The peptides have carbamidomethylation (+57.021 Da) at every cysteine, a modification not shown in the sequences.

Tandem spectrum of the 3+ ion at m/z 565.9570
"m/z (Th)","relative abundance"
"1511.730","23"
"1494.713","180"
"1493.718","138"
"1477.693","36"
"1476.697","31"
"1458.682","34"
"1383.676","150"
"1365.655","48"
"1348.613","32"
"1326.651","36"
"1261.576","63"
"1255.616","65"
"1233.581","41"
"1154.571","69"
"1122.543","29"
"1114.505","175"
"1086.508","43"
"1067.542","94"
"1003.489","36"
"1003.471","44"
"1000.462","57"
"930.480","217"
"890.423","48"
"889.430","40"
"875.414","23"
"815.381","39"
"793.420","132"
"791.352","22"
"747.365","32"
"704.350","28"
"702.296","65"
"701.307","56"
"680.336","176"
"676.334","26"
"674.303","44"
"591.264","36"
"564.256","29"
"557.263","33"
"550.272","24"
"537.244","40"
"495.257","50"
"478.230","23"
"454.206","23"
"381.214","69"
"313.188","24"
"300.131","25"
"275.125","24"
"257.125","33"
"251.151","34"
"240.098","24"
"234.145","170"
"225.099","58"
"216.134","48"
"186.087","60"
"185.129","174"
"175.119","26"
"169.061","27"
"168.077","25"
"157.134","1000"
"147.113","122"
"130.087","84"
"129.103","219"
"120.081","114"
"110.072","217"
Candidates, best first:
1) AIQGATSHHLGQNFSK	secure, 99%
Formula: C73H114N24O23
Mass error: +0.2 ppm
Assigned peaks:
H immonium: 110.072
F immonium: 120.081
y1-H2O: 129.103
y1-NH3: 130.087
y1: 147.113
a2: 157.134
b2: 185.129
int QG: 186.087
y2-H2O: 216.134
int SH: 225.099
y2: 234.145
int HL: 251.151
int QGA: 257.125
int HH: 275.125
int GQN: 300.131
b3: 313.188
y3: 381.214
y4-NH3: 478.230
y4: 495.257
y6: 680.336
y14-H2O^2+: 747.365
y7: 793.420
y8: 930.480
y9: 1067.542
y10: 1154.571
y11: 1255.616
y12: 1326.651
y13-H2O: 1365.655
y13: 1383.676
y14-H2O: 1493.718
y14-NH3: 1494.713
y14: 1511.730

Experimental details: Species listed for the study: Spodoptera frugiperda and Trichoplusia ni. Sample conditions: strain: Sf21; material: cells; extract: tryptic peptides, high pH reversed-phase prefractionated; method: MaxQuant Andromeda peak list, HCD FTMS. Cleavage enzyme: trypsin. Note that fragments of known charge are reported as if singly charged.